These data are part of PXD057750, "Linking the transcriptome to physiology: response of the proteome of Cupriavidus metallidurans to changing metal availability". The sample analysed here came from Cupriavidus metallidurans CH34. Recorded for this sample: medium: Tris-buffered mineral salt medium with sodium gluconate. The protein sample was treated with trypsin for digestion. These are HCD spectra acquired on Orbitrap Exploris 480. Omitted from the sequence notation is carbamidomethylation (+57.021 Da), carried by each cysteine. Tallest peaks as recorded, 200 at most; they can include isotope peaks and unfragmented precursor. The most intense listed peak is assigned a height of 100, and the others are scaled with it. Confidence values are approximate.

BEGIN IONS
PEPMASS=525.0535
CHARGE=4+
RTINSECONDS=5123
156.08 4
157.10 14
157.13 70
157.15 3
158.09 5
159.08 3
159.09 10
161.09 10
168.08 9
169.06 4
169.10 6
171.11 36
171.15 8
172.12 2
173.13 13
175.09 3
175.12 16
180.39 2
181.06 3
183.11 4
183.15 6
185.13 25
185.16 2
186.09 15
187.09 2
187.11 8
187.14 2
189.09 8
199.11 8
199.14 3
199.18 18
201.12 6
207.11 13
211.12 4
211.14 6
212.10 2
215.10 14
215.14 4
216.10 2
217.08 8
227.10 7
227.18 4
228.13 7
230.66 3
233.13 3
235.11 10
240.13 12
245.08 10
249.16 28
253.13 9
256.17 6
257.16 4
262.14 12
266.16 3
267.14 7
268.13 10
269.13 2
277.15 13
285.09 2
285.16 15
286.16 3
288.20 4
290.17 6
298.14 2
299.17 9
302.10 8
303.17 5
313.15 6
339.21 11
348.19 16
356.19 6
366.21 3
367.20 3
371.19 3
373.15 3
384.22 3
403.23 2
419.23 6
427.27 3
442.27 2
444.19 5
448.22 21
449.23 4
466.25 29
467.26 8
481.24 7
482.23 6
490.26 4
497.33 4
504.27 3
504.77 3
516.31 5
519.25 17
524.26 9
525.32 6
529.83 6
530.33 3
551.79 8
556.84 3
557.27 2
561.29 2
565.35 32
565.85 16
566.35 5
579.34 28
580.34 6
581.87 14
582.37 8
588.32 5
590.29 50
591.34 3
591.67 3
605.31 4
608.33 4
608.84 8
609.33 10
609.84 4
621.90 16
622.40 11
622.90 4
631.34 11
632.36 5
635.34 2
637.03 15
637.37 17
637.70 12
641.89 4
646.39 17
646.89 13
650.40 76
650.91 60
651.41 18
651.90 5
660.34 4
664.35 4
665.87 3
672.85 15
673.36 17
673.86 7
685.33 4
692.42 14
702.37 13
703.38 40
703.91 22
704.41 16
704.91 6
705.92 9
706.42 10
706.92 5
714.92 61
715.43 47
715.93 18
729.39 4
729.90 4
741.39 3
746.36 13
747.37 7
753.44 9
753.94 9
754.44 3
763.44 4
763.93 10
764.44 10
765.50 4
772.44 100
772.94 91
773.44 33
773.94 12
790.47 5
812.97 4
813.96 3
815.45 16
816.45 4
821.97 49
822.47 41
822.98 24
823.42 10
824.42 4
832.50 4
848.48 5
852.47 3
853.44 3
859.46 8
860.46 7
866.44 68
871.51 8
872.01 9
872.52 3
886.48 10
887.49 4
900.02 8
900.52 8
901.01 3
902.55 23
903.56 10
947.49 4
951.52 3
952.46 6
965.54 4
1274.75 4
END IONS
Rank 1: AVQGVVDEGLARPILIGRPH, high, 99%
Modified residues: none; Molecular formula: C93H157N29O26; Precursor mass error: -0.3 ppm; Share of listed intensity explained: 45%; Cleavages seen: 16 of 19; Protein: NADP-dependent fused malic enzyme oxidoreductase phosphotransacetylase (maeB, Q1LQ12); Protein positions: 473-492; Species: Cupriavidus metallidurans; Precursor neutral mass: 2096.185 Da; Cleavage: one end was not made by the enzyme; Residues whose order the peaks leave open: A1-V2, P13-I14, G17-R18
Identified fragments: 156.08 y1, 171.11 b2, 172.12 b2 iso1, 253.13 y2, 256.17 int. GVV, 285.16 int. VQG, 286.16 int. VQG iso1, 290.17 y5++, 299.17 b3, 356.19 b4, 371.19 int. GVVD, 384.22 int. VQGV, 449.23 y4-NH3, 466.25 y4, 467.26 y4 iso1, 529.83 y9++, 530.33 y9++ iso1, 556.84 y10-NH3++, 565.35 y10++, 565.85 y10++ iso1, 566.35 y10++ iso2, 579.34 y5, 580.34 y5 iso1, 621.90 y11++, 622.40 y11++ iso1, 641.89 y12-NH3++, 650.40 y12++, 650.91 y12++ iso1, 651.41 y12++ iso2, 692.42 y6, 705.92 y13-H2O++, 706.42 y13-NH3++, 706.92 y13-NH3++ iso1, 714.92 y13++, 715.43 y13++ iso1, 715.93 y13++ iso2, 763.93 y14-NH3++, 772.44 y14++, 772.94 y14++ iso1, 773.44 y14++ iso2, 773.94 y14++ iso3, 812.97 y15-H2O++, 821.97 y15++, 822.47 y15++ iso1, 822.98 y15++ iso2, 871.51 y16++, 872.01 y16++ iso1, 872.52 y16++ iso2, 900.02 y17++, 900.52 y17++ iso1, 901.01 y17++ iso2, 902.55 y8, 903.56 y8 iso1